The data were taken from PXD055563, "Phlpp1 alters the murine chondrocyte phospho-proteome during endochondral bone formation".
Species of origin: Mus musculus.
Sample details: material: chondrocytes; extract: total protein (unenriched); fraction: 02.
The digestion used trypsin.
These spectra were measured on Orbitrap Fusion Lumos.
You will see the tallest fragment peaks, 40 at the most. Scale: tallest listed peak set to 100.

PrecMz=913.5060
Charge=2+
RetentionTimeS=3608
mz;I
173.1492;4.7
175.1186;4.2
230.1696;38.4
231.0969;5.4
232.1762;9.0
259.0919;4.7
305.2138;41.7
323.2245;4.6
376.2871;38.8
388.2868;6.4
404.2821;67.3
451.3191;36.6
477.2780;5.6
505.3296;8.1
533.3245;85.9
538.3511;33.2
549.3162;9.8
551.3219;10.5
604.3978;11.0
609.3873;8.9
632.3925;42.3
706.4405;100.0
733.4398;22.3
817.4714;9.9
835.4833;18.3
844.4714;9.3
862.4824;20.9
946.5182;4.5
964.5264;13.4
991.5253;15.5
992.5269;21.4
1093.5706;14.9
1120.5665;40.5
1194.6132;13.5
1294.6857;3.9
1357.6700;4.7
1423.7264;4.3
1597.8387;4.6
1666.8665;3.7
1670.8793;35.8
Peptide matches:
#1 [TMTpro]-VEVTEEEPASK[TMTpro]	99%
Modified residues: a TMTpro tag on the N-terminus and a TMTpro tag on K11; Calculated mass: 1824.9966 Da; Precursor mass error: +0.5 ppm; Residues whose order the peaks leave open: none
Explained peaks: [(706.4405, "y4"), (533.3245, "b2"), (404.2821, "b1"), (632.3925, "b3"), (305.2138, "tag ion"), (1120.5665, "b7"), (376.2871, "a1"), (451.3191, "y1"), (538.3511, "y2"), (733.4398, "b4"), (862.4824, "b5"), (835.4833, "y5"), (991.5253, "b6"), (1093.5706, "y7"), (1194.6132, "y8"), (964.5264, "y6"), (604.3978, "a3"), (817.4714, "y5-H2O"), (844.4714, "b5-H2O"), (609.3873, "y3"), (505.3296, "a2"), (231.0969, "internal TE"), (259.0919, "internal EE"), (1357.6700, "b10-H2O"), (946.5182, "y6-H2O")]